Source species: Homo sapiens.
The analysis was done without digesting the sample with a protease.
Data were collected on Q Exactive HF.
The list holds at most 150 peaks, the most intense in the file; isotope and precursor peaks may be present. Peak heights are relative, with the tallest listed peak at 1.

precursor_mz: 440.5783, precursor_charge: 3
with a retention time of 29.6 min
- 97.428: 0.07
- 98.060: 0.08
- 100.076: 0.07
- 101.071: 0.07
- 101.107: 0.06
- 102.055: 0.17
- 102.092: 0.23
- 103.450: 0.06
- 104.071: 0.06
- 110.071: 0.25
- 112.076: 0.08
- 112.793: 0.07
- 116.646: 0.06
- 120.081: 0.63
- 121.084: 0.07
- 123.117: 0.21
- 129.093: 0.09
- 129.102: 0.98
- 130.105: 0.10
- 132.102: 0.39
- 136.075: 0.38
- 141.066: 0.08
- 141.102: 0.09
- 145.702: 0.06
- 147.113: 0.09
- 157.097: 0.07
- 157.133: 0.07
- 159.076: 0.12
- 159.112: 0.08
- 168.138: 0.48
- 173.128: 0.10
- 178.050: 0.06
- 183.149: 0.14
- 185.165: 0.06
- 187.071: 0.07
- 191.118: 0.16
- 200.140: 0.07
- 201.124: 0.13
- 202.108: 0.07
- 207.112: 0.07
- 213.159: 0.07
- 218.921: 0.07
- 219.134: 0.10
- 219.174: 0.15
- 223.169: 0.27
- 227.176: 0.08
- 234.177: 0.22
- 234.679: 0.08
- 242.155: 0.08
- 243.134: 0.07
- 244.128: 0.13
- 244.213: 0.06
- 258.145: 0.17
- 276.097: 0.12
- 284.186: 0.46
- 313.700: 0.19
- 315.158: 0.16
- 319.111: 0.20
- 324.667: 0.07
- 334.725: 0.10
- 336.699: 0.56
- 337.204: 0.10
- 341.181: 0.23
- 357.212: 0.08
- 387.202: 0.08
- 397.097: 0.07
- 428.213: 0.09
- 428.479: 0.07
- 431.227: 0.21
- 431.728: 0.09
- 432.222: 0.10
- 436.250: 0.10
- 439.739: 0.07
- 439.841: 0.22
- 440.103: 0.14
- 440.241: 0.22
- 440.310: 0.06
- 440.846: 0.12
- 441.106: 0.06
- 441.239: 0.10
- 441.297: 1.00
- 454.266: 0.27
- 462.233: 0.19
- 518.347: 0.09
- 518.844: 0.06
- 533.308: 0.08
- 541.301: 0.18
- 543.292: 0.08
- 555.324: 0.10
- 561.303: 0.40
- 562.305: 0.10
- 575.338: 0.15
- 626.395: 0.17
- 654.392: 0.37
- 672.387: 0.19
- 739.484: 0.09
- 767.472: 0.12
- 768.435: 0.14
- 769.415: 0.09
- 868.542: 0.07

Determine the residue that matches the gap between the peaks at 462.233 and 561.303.
gap=99.070; residue=valine (V); residue mass=99.068

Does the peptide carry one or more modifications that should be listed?
No, nothing to report.

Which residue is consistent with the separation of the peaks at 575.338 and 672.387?
Subtraction gives 97.049, which matches the residue mass of proline (P) (97.053).

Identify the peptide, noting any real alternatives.
KEFGVSPDKISL (0.99)

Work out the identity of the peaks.
y1 +L = 132.102 | y2 +S = 219.134 | y5 +DKI = 575.338 | y6 +P = 672.387 | y6++ = 336.699 | b2 +KE = 258.145 | b4 +FG = 462.233 | b5 +V = 561.303 | b6++ +S = 324.667 | y2-H2O = 201.124 | b3-H2O = 387.202 | b5-H2O = 543.292 | a1 = 101.107 | a5 = 533.308 | internal-GVS = 244.128 | internal-PDK = 341.181 | internal-DKI = 357.212 | internal-SPDK = 428.213 | internal-PDKI = 454.266 | internal-PDKIS = 541.301 | immonium E = 102.055 | immonium F = 120.081 | immonium F M+1 = 121.084 | y6++ M+1 = 337.204 | b5 M+1 = 562.305

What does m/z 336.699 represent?
The m/z 336.699 peak is y6++, meaning the last 6 residues (PDKISL), charge 2+.

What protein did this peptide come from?
Valine--tRNA ligase (VARS1, P26640), residues 769 to 780.

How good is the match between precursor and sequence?
Against the calculated m/z of 440.5784, the error is -0.1 ppm.